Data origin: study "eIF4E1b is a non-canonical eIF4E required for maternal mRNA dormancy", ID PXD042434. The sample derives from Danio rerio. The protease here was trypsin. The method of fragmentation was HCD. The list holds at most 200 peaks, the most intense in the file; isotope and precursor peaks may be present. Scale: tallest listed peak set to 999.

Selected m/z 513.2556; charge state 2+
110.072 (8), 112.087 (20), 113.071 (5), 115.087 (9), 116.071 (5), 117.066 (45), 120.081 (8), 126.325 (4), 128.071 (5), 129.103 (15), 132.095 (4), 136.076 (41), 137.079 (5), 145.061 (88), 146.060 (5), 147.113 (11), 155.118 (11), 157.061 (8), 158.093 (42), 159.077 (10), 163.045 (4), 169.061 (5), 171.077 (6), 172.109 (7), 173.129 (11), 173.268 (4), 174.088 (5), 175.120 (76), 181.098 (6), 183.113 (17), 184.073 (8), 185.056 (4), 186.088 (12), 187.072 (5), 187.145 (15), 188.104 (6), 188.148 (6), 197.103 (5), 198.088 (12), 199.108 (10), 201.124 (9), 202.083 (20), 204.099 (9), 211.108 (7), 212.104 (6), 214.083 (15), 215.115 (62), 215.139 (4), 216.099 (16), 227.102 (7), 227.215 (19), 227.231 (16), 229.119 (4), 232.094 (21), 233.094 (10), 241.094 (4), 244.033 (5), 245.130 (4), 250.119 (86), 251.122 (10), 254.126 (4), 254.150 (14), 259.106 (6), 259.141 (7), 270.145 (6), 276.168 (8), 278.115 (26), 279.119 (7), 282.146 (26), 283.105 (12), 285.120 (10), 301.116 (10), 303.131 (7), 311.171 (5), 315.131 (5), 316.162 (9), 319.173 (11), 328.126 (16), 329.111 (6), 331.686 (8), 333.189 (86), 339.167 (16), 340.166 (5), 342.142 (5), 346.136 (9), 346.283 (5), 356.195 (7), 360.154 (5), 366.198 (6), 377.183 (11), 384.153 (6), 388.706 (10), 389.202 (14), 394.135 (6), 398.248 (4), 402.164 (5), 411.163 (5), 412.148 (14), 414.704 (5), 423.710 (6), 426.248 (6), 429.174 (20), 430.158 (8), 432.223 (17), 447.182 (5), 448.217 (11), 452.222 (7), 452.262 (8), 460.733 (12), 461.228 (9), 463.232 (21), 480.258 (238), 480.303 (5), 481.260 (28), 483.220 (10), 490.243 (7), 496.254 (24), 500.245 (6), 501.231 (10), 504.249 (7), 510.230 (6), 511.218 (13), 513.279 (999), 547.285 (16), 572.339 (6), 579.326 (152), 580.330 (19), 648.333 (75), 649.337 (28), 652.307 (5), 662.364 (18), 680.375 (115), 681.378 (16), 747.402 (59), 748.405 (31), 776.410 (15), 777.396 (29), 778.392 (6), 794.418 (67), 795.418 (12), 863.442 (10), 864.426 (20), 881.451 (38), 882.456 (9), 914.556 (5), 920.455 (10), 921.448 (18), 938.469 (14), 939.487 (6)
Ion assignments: 175.120 y1 +R | 276.168 y2 +T | 333.189 y3 +G | 480.258 y4 +F | 579.326 y5 +V | 680.375 y6 +T | 794.418 y7 +N | 881.451 y8 +S | 938.469 y9 +G | 145.061 b2 +SG | 232.094 b3 +S | 346.136 b4 +N | 447.182 b5 +T | 158.093 y1-NH3 | 259.141 y2-NH3 | 316.162 y3-NH3 | 463.232 y4-NH3 | 662.364 y6-H2O | 331.686 y6-H2O^2+ | 776.410 y7-H2O | 777.396 y7-NH3 | 388.706 y7-H2O^2+ | 389.202 y7-NH3^2+ | 863.442 y8-H2O | 864.426 y8-NH3 | 432.223 y8-H2O^2+ | 920.455 y9-H2O | 921.448 y9-NH3 | 460.733 y9-H2O^2+ | 461.228 y9-NH3^2+ | 214.083 b3-H2O | 328.126 b4-H2O | 329.111 b4-NH3 | 429.174 b5-H2O | 430.158 b5-NH3 | 117.066 a2 | 204.099 a3 | 504.249 prec-H2O^2+ | 159.077 internal GT | 173.129 internal TV-CO | 174.088 internal SN-CO | 183.113 internal TV-H2O | 184.073 internal SN-H2O | 188.104 internal NT-CO | 198.088 internal NT-H2O | 201.124 internal TV | 202.083 internal SN | 216.099 internal NT | 241.094 internal GSN-H2O | 259.106 internal GSN | 285.120 internal SNT-H2O | 303.131 internal SNT | 360.154 internal GSNT | 112.087 imm. R-NH3 | 120.081 imm. F | 481.260 y4 isotope | 580.330 y5 isotope | 681.378 y6 isotope | 795.418 y7 isotope | 882.456 y8 isotope
What it could be:
1. SGSNTVFGTR (firm)
Modified residues: none; Molecular formula: C42H68N14O16; Calculated monoisotopic mass: 1024.4938 Da; Precursor mass error: +2.8 ppm; Backbone bonds with an ion: 9 of 9; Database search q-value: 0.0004; Protein's organism: Danio rerio; Order not shown by the fragments: none